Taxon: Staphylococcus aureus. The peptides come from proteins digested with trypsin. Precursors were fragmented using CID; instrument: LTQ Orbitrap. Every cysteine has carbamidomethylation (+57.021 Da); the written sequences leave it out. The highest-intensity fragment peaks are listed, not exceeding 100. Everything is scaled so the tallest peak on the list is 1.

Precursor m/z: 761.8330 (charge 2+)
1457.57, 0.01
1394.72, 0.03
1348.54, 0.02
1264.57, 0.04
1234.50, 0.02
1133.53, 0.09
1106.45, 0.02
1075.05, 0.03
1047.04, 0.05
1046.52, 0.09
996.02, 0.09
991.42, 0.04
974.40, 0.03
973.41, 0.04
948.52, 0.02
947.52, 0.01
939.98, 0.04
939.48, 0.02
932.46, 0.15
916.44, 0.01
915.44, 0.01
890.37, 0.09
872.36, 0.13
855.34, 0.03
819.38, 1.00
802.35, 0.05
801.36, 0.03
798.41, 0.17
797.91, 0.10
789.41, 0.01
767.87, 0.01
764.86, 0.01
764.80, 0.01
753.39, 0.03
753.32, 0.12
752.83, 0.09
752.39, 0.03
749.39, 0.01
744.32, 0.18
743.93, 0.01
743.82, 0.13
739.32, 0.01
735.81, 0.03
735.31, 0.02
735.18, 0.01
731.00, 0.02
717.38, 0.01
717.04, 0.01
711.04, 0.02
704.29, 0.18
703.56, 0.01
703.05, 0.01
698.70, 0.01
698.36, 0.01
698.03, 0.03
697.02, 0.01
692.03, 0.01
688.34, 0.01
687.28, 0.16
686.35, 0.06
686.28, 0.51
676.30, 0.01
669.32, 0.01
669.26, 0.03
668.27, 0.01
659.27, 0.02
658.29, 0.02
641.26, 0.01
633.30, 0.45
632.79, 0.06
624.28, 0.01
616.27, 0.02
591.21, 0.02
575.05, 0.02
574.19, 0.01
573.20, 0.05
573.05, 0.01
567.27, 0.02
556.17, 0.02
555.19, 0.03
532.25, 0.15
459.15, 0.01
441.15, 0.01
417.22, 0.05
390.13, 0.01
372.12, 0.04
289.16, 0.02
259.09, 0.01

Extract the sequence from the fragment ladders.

Precursor (2+) at m/z 761.8330: neutral mass 1521.651 Da.

Beginning at water plus a proton (19.018), read the y ions from the C-terminus:
y2 289.16: +270.14 = perhaps N + R (order unknown)
y3 417.22: +128.06 = Q
y4 532.25: +115.03 = D
y5 633.30: +101.05 = T
y6 819.38: +186.08 = W
y7 932.46: +113.08 = L/I
y9 1133.53: +201.07 = perhaps N + S (order unknown)
y10 1264.57: +131.04 = M
Delta mass, final y ion to intact peptide (MH+): 258.09 = a mass that would fit E + E

b-ion series, N-terminus onward, starting at 1.007 (a proton):
b2 259.09: +258.08 = a mass that would fit E + E
b3 390.13: +131.04 = M
b5 591.21: +201.08 = perhaps N + S (order unknown)
b6 704.29: +113.08 = L/I
b7 890.37: +186.08 = W
b8 991.42: +101.05 = T
b9 1106.45: +115.03 = D
b10 1234.50: +128.05 = Q
b11 1348.54: +114.04 = N
Mass difference, last b ion to MH+ minus H2O: 156.11 = R

From these steps alone: <258.08>M<201.08>LWTDQNR. L = Leu or Ile.

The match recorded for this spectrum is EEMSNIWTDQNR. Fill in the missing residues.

- EE: calculated 258.085, observed 258.08
- SN: calculated 201.075, observed 201.08
The whole peptide comes to 1521.652 Da, against 1521.651 measured.

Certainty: 99%
Fragment ions:
m/z 259.09: b2
m/z 289.16: y2
m/z 372.12: b3-H2O
m/z 390.13: b3
m/z 417.22: y3
m/z 459.15: b4-H2O
m/z 532.25: y4
m/z 567.27: y9++
m/z 573.20: b5-H2O
m/z 574.19: b5-NH3
m/z 591.21: b5
m/z 616.27: y5-NH3
m/z 624.28: y10-NH3++
m/z 632.79: y10++
m/z 633.30: y5
m/z 676.30: a6
m/z 686.28: b6-H2O
m/z 704.29: b6
m/z 752.83: parent-H2O++
m/z 753.32: parent-NH3++
m/z 801.36: y6-H2O
m/z 802.35: y6-NH3
m/z 819.38: y6
m/z 872.36: b7-H2O
m/z 890.37: b7
m/z 915.44: y7-NH3
m/z 916.44: y7-NH3 13C
m/z 932.46: y7
m/z 973.41: b8-H2O
m/z 974.40: b8-NH3
m/z 991.42: b8
m/z 1106.45: b9
m/z 1133.53: y9
m/z 1234.50: b10
m/z 1264.57: y10
m/z 1348.54: b11